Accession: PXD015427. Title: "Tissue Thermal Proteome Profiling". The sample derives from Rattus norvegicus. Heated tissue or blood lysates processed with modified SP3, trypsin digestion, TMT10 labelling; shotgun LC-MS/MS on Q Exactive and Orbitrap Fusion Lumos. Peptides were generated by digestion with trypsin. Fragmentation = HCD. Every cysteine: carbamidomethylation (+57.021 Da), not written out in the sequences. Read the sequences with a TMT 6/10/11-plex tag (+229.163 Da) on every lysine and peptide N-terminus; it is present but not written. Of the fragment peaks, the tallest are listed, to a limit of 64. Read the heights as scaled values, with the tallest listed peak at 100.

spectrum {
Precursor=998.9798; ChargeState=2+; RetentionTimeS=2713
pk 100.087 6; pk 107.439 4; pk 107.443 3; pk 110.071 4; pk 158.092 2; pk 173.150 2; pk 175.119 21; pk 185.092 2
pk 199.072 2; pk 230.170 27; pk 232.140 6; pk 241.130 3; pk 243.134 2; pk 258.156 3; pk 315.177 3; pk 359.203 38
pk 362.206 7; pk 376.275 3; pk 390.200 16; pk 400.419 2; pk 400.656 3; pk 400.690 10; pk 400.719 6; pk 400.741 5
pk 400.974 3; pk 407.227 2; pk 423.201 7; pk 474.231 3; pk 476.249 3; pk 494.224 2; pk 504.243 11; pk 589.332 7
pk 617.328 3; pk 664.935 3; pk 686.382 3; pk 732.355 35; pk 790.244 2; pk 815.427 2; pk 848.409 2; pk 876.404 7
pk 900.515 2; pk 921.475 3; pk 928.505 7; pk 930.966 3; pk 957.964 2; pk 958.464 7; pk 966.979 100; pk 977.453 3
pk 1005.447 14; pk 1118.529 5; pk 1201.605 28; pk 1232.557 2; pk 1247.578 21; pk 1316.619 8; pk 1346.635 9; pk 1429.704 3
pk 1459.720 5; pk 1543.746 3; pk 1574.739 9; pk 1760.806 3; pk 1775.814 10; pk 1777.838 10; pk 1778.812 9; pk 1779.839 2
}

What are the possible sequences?
CNLDGSELEVIDTM[+15.9949]R
Certainty: confident
Alternative assignments: -

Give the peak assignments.
175.119,y1
423.201,y3
390.200,b1
504.243,b2
617.328,b3
732.355,b4
876.404,b6
1005.447,b7
1118.529,b8
1247.578,b9
1346.635,b10
1459.720,b11
1574.739,b12
158.092,y1-NH3
258.156,y2-CH4SO
359.203,y3-CH4SO
474.231,y4-CH4SO
686.382,y6-CH4SO
815.427,y7-CH4SO
928.505,y8-CH4SO
1201.605,y11-CH4SO
1429.704,y13-CH4SO
1543.746,y14-CH4SO
362.206,a1
476.249,a2
589.332,a3
848.409,a6
977.453,a7
966.979,precursor-CH4SO^2+
230.170,cleaved tag

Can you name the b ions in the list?
b1, b2, b3, b4, b6, b7, b8, b9, b10, b11 and b12.